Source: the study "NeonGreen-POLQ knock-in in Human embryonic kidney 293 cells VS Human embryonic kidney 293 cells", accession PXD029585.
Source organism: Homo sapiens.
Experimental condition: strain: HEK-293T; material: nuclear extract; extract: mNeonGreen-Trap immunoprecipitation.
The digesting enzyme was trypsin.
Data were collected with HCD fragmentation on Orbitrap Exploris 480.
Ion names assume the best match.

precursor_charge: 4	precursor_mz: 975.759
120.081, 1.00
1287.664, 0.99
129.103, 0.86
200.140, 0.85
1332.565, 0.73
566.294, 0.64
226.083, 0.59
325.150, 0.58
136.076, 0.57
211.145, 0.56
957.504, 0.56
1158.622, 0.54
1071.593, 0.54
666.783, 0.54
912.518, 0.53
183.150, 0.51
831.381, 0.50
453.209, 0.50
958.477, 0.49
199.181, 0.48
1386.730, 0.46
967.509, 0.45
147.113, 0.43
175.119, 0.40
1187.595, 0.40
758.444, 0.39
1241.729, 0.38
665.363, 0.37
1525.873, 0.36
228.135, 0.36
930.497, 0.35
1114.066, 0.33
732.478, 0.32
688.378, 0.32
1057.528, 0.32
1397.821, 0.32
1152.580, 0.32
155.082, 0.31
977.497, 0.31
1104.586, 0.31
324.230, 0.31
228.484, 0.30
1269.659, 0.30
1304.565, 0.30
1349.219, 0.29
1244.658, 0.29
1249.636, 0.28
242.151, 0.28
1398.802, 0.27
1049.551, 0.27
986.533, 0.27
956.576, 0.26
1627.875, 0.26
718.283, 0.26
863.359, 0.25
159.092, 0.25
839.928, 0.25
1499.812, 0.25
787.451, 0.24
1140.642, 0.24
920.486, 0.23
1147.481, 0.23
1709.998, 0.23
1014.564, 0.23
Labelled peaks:
y1: 147.113
y11: 1241.729
y13: 1397.821
y15: 1525.873
y17: 1709.998
b9: 831.381
b13: 1147.481
b15: 1332.565
b15 2+: 666.783
y1-H2O: 129.103
a15: 1304.565
internal GGL: 228.135
internal ALG: 242.151
internal PLL: 324.230
imm(F): 120.081
imm(Y): 136.076
Likeliest peptide: RMDGGSGGLGSGDNAPTTEALFVALGAGVTALSHPLLYVK
Confidence: 0.90
PTMs: none
Formula: C171H275N47O55S
Monoisotopic mass: 3898.9887 Da
Matched intensity: 28%
Bond coverage: 8 of 39
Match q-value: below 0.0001
Protein: Mitochondrial carrier homolog 1 (MTCH1, Q9NZJ7)
Position in protein: 64-103
Protein's organism: Homo sapiens
Neutral mass: 3899.007 Da
Residues the ladder does not order: R1-L9, G10-D13, N14-A15, P16-V23, A24-L25, G26-A27, G28-V29, T30-V39